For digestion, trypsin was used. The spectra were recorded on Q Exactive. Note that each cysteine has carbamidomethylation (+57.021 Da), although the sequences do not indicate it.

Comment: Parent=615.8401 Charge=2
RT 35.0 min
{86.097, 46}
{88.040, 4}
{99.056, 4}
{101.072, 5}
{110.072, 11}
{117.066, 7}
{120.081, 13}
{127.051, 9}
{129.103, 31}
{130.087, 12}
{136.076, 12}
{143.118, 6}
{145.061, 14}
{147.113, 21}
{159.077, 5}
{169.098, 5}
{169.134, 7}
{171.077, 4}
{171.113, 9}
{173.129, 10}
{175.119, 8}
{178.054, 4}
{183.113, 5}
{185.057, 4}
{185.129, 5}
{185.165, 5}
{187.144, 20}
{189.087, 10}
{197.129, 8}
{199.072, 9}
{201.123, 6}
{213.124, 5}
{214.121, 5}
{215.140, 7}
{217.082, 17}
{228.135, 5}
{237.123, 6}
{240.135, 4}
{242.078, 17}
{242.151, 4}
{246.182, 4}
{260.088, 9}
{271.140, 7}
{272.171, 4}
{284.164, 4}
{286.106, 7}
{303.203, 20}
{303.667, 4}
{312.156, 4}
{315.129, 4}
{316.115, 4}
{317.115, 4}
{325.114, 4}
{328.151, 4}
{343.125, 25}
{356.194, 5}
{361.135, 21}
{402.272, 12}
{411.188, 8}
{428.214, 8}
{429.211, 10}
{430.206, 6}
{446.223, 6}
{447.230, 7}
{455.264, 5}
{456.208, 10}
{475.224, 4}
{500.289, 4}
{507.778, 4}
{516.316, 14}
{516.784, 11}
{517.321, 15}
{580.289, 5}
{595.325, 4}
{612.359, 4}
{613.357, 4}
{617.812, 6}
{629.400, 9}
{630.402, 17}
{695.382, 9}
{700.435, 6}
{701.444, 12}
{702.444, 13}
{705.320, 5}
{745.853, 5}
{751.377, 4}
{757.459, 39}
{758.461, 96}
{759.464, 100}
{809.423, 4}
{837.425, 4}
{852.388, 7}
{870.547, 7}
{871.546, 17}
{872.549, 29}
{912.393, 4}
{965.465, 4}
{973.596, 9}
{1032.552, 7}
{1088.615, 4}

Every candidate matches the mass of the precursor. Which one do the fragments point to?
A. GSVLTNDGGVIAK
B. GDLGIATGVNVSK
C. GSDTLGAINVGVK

Choose C, GSDTLGAINVGVK.

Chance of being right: 0.99
Matched peaks:
| m/z | ion |
|---|---|
| 86.097 | immonium L/I |
| 88.040 | immonium D |
| 117.066 | a2 |
| 127.051 | b2-H2O |
| 129.103 | y1-H2O |
| 130.087 | y1-NH3 |
| 145.061 | b2 |
| 147.113 | y1 |
| 242.078 | b3-H2O |
| 242.151 | int(LGA) |
| 246.182 | y2 |
| 260.088 | b3 |
| 271.140 | int(NVG) |
| 303.203 | y3 |
| 343.125 | b4-H2O |
| 356.194 | int(GAIN) |
| 361.135 | b4 |
| 402.272 | y4 |
| 456.208 | b5-H2O |
| 516.316 | y5 |
| 629.400 | y6 |
| 700.435 | y7 |
| 757.459 | y8 |
| 870.547 | y9 |